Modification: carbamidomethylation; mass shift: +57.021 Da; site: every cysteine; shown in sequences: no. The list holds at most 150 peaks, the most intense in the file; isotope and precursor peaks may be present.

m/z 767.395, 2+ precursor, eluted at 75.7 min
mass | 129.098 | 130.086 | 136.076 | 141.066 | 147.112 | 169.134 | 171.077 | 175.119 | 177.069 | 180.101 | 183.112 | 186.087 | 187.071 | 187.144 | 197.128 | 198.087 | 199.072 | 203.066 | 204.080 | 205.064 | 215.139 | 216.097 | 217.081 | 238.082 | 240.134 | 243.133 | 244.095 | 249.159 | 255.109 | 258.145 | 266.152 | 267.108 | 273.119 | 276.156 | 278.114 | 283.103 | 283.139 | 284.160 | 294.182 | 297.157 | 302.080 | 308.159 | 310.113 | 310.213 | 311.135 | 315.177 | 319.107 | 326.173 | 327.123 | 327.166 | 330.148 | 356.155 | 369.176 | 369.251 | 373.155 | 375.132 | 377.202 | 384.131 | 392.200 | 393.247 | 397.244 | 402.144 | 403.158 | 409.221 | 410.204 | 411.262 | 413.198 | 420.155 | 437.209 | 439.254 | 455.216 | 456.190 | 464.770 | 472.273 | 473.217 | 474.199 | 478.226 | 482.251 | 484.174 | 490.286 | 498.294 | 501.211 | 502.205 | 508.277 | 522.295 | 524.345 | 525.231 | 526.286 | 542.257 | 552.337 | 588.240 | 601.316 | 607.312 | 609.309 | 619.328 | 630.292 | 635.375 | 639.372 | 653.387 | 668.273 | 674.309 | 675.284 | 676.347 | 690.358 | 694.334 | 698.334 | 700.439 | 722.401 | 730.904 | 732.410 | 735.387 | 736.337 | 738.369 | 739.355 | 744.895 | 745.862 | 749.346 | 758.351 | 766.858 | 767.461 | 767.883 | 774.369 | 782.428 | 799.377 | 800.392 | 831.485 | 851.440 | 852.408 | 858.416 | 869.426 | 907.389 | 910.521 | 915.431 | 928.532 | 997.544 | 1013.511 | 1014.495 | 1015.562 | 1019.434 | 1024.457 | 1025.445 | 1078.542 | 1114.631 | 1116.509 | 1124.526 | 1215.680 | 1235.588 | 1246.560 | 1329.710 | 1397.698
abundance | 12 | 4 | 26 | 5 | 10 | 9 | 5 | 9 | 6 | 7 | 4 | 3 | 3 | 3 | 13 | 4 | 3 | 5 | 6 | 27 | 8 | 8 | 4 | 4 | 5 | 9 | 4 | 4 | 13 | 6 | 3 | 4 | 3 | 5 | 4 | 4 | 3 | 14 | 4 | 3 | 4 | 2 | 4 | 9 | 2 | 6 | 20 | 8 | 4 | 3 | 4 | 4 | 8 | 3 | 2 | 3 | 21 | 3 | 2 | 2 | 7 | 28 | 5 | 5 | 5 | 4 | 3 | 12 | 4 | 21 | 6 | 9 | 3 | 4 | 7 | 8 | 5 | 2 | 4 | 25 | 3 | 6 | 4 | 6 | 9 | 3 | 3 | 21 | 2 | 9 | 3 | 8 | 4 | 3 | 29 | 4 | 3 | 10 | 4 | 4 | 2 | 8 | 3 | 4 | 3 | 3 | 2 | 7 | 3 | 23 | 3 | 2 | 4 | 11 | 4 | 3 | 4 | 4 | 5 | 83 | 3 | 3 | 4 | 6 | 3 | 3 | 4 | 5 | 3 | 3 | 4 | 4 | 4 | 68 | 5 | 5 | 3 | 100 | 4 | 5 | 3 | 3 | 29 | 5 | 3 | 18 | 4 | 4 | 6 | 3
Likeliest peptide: M[+15.9949]GNTVSPVIELTEK
Conf.: 99%
PTMs: oxidation on M1; Molecular formula: C65H112N16O24S; Theoretical neutral mass: 1532.7756 Da; Intensity explained: 51%; Backbone bonds with an ion: 12 of 13; Measured neutral mass: 1532.775 Da; Order not shown by the fragments: M1-G2
Peak assignments:
147.11,y1+
276.16,y2+
377.20,y3+
490.29,y4+
619.33,y5+
732.41,y6+
831.49,y7+
928.53,y8+
464.77,y8++
1015.56,y9+
1114.63,y10+
1215.68,y11+
205.06,b2+
319.11,b3+
420.16,b4+
130.09,y1-NH3+
258.15,y2-H2O+
472.27,y4-H2O+
601.32,y5-H2O+
910.52,y8-H2O+
141.07,b2-CH4SO+
255.11,b3-CH4SO+
302.08,b3-NH3+
356.16,b4-CH4SO+
402.14,b4-H2O+
501.21,b5-H2O+
542.26,b6-CH4SO+
588.24,b6-H2O+
177.07,a2+
169.13,PV-CO internal
187.14,LT-CO internal
197.13,PV internal
198.09,NT-H2O internal
215.14,LT internal
216.10,NT internal
243.13,IE internal
273.12,GNT internal
284.16,VSP internal
310.21,PVI internal
397.24,SPVI internal
439.25,PVIE internal
552.34,PVIEL internal
653.39,PVIELT internal

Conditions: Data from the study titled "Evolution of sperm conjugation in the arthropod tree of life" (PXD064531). Sample conditions: organism: Cuerna striata; material: spermatostyles (pooled from several males); extract: SDS-PAGE gel slice, in-gel tryptic digest; fraction: gel slice 4. Digestion: trypsin. Instrument: Orbitrap Fusion Lumos.